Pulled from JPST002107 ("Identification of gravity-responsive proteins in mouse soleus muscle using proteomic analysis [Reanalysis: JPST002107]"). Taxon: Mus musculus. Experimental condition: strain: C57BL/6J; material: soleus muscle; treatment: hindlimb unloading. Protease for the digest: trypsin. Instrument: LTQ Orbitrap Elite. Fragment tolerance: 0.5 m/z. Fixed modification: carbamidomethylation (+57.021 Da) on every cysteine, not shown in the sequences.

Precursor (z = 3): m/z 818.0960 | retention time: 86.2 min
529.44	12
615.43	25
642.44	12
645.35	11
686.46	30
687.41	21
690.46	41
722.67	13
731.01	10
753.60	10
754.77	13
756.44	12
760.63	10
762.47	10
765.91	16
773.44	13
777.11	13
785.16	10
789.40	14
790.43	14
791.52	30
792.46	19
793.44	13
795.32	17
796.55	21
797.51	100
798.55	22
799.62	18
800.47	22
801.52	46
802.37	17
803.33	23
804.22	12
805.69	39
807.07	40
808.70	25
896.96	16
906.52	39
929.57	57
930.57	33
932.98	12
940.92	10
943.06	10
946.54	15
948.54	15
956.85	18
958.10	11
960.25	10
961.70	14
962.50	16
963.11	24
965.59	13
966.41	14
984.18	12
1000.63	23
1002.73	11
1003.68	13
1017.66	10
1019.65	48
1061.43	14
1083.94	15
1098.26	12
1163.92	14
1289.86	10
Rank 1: SSLKLLSNLFAN(deam)YAGADAPADKGK, probability 0.75; SSLKLLSN(deam)LFANYAGADAPADKGK, probability 0.20
The doubt is over which residue is modified.
Measured neutral mass: 2451.266 Da
Annotation (first sequence):
  929.57 y_10
  801.52 y_8
  805.69 y_16^2
  930.57 y_10 13C
  686.46 y_7
  615.43 y_6
  1000.63 y_11
  802.37 y_8 13C
  962.50 y_19^2
  1003.68 b_20^2
  529.44 b_5
  645.35 b_12^2
  762.47 b_14^2
  1289.86 b_12
  753.60 b_14-H2O^2